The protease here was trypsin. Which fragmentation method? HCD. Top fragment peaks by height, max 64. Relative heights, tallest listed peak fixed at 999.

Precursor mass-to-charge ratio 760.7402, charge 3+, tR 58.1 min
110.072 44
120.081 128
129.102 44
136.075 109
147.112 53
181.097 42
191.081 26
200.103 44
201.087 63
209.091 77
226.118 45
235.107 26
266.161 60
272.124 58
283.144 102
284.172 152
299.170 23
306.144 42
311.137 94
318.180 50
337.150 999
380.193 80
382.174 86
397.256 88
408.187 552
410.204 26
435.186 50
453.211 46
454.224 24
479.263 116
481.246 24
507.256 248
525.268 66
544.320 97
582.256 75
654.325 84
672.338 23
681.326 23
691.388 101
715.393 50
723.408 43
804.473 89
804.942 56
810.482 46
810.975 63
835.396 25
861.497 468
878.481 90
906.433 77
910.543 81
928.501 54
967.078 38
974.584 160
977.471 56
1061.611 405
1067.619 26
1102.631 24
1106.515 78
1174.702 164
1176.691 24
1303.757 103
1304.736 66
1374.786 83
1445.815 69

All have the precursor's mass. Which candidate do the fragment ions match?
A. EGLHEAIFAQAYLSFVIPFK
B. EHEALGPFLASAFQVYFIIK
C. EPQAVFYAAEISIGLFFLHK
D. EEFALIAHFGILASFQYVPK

Which one? C, EPQAVFYAAEISIGLFFLHK.

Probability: 99%
Identified fragments:
y1 147.11
y2 284.17
y3 397.26
y4 544.32
y5 691.39
y6 804.47
y7 861.50
y8 974.58
y9 1061.61
y10 1174.70
y11 1303.76
y12 1374.79
y13 1445.82
y13++ 723.41
y14++ 804.94
y15++ 878.48
b5 525.27
b6 672.34
b7 835.40
b8 906.43
b9 977.47
b10 1106.52
y1-H2O 129.10
y2-H2O 266.16
b2-H2O 209.09
b3-H2O 337.15
b4-H2O 408.19
b5-H2O 507.26
b6-H2O 654.33
internal-QA 200.10
internal-AE 201.09
internal-PQ 226.12
internal-YA 235.11
internal-AAE 272.12
internal-FY-CO 283.14
internal-QAV 299.17
internal-YAA 306.14
internal-FY 311.14
internal-AVF 318.18
internal-FYA 382.17
internal-YAAE 435.19
internal-FYAA 453.21
internal-AVFY 481.25
imm(H) 110.07
imm(F) 120.08
imm(Y) 136.08